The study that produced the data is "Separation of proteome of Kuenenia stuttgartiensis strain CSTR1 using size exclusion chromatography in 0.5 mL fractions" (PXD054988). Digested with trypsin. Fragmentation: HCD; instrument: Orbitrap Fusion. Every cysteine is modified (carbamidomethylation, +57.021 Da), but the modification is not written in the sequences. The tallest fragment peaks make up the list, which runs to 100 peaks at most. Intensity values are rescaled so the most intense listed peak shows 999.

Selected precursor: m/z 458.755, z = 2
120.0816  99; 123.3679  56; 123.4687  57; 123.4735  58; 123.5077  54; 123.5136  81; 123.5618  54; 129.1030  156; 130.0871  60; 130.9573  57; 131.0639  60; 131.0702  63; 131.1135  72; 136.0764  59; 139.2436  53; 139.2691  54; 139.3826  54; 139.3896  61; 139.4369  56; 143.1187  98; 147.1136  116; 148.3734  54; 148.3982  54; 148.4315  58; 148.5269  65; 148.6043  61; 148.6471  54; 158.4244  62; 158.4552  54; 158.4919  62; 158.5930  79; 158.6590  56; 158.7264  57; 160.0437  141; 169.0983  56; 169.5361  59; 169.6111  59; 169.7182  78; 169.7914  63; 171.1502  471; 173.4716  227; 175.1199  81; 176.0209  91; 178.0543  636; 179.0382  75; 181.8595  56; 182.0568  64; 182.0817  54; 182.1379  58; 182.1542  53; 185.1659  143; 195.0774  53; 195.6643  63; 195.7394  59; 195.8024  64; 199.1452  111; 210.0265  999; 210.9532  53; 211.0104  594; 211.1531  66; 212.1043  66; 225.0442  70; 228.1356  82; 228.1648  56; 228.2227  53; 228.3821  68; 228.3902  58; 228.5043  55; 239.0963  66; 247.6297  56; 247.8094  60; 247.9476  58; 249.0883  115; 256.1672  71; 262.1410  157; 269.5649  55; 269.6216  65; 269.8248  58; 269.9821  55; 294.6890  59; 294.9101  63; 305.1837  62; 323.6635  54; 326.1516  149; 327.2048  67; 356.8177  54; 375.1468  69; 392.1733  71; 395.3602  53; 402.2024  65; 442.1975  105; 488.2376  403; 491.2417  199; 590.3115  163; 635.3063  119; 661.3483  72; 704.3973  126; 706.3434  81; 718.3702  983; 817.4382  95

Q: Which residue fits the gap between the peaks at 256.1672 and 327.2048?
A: The gap is 71.0376, which matches alanine (A), residue mass 71.0371.

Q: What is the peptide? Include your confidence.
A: VVGAVVCGR [confident]

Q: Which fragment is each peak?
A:
y7: 718.3702
a2: 171.1502
y4: 491.2417
y5: 590.3115
b2: 199.1452
y8: 817.4382
internal VGA: 228.1356
y1: 175.1199
y6: 661.3483
b3: 256.1672
y3: 392.1733
y3-17: 375.1468
b4: 327.2048

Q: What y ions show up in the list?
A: y1, y3, y4, y5, y6, y7 and y8.

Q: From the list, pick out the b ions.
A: b2, b3 and b4.

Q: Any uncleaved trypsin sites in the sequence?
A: No, none.